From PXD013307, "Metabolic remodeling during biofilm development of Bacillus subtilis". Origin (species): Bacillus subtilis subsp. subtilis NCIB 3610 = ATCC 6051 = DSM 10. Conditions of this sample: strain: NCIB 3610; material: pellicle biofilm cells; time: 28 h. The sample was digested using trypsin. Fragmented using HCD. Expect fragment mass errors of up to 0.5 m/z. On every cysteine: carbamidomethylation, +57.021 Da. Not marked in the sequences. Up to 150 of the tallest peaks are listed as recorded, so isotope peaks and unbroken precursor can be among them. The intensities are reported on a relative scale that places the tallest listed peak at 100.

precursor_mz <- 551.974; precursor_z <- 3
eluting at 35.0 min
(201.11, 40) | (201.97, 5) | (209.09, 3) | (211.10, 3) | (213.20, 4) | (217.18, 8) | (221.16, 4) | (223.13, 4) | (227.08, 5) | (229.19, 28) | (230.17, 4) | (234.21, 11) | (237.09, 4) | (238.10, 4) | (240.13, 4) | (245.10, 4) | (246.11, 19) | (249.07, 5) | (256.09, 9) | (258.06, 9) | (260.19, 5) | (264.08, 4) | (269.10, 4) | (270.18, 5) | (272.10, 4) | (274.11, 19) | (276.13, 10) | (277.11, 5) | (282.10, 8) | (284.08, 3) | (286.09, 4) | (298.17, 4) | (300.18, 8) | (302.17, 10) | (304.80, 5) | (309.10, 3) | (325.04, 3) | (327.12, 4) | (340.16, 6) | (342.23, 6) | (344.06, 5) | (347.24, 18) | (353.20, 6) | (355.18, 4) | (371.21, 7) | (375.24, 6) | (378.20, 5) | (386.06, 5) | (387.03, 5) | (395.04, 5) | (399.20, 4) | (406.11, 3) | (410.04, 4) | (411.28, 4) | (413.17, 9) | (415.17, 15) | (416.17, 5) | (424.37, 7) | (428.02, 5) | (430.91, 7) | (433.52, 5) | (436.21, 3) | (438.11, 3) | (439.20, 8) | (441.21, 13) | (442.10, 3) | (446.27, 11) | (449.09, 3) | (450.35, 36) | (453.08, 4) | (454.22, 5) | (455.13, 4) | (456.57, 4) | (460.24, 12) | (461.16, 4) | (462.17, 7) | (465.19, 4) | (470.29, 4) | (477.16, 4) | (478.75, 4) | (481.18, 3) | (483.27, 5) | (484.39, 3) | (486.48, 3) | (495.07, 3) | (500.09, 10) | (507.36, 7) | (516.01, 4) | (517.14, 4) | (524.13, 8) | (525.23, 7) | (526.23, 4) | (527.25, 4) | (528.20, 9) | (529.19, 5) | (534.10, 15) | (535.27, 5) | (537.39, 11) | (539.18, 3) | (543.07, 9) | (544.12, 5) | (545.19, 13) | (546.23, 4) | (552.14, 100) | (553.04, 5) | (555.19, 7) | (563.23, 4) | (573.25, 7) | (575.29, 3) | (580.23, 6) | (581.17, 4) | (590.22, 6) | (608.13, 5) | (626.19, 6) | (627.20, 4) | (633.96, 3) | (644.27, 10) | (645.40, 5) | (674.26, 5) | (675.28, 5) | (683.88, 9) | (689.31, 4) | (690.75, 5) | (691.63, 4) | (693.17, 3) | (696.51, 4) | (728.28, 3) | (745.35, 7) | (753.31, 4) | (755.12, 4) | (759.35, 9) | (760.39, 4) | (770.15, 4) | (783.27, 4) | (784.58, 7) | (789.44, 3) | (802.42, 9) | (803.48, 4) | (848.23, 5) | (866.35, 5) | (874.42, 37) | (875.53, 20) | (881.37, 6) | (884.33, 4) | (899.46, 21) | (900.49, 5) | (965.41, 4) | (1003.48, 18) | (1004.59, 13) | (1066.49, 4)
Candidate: IAAPTTAEPGTVVAVEK (confident)
Modified residues: none
Formula: C73H124N18O25
Explained intensity: 14%
Source protein: Methionyl-tRNA formyltransferase (fmt, P94463)
Residues: 251-267
Neutral mass: 1652.900 Da
Peak assignments: 276.13 y2 | 375.24 y3 | 446.27 y4 | 545.19 y5 | 644.27 y6 | 745.35 y7 | 802.42 y8 | 899.46 y9 | 450.35 y9++ | 256.09 b3 | 353.20 b4 | 454.22 b5 | 325.04 a4 | 546.23 y5 M+1 | 645.40 y6 M+1 | 803.48 y8 M+1 | 900.49 y9 M+1